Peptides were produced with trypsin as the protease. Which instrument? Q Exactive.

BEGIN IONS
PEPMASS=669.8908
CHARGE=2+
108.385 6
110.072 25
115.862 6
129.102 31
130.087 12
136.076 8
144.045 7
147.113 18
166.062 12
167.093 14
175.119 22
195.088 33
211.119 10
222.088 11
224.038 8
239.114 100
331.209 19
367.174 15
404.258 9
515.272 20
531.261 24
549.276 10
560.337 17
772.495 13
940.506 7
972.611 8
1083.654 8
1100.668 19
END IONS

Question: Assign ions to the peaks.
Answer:
147.11  y(1) +K
560.34  y(6)
772.50  y(8) +LV
972.61  y(10) +SI
1100.67  y(11) +Q
239.11  b(2) +TH
367.17  b(3) +Q
129.10  y(1)-18
130.09  y(1)-17
549.28  b(5)-18
211.12  a(2)
110.07  immonium H

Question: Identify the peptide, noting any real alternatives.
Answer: THQSILVGVGTVK, probability 99%

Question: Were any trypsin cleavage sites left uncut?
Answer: Zero.

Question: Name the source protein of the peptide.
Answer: Riboflavin biosynthesis protein RibD (ribD, P17618), residues 185 to 197.

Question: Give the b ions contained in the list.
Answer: b2 and b3.

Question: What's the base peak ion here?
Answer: Ion b(2) is the peak at m/z 239.114: the first 2 residues (TH), charge 1+.